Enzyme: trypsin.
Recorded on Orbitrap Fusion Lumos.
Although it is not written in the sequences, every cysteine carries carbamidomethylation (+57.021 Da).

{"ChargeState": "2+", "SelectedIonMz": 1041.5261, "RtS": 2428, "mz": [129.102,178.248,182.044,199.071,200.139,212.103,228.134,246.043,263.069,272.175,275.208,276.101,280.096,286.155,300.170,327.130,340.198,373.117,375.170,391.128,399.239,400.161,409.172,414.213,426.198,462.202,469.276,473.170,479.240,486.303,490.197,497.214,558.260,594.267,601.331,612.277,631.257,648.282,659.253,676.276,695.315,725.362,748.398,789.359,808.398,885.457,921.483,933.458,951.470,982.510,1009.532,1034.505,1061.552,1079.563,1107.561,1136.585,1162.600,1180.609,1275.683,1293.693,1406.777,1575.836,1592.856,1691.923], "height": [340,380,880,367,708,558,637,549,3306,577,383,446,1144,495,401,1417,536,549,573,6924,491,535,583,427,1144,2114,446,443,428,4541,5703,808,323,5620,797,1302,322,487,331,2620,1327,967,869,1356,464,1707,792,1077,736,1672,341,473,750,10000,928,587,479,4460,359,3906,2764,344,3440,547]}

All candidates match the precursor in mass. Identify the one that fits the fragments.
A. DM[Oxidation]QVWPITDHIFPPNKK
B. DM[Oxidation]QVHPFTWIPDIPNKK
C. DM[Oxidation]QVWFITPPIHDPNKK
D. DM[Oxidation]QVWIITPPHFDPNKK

D, which is DM[Oxidation]QVWIITPPHFDPNKK. Series b and y, matched ions: 9 for A, 7 for B, 10 for C and 17 for D.

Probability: 99%
Fragment ions: 275.208 = y2; 486.303 = y4; 601.331 = y5; 748.398 = y6; 885.457 = y7; 982.510 = y8; 1079.563 = y9; 1180.609 = y10; 1293.693 = y11; 1406.777 = y12; 1592.856 = y13; 1691.923 = y14; 263.069 = b2; 391.128 = b3; 490.197 = b4; 676.276 = b5; 789.359 = b6; 129.102 = y1-H2O; 469.276 = y4-NH3; 1061.552 = y9-H2O; 1162.600 = y10-H2O; 1275.683 = y11-H2O; 1575.836 = y13-NH3; 199.071 = b2-CH4SO; 327.130 = b3-CH4SO; 373.117 = b3-H2O; 426.198 = b4-CH4SO; 473.170 = b4-NH3; 612.277 = b5-CH4SO; 659.253 = b5-NH3; 725.362 = b6-CH4SO; 462.202 = a4; 648.282 = a5; 1009.532 = parent-CH4SO²⁺; 200.139 = internal QV-CO; 212.103 = internal PN; 228.134 = internal QV; 272.175 = internal WI-CO; 276.101 = internal M[Oxidation]Q; 286.155 = internal VW; 300.170 = internal WI; 340.198 = internal PNK; 375.170 = internal M[Oxidation]QV; 399.239 = internal VWI; 400.161 = internal HFD; 414.213 = internal QVW; 479.240 = internal PPHF; 497.214 = internal PHFD; 594.267 = internal PPHFD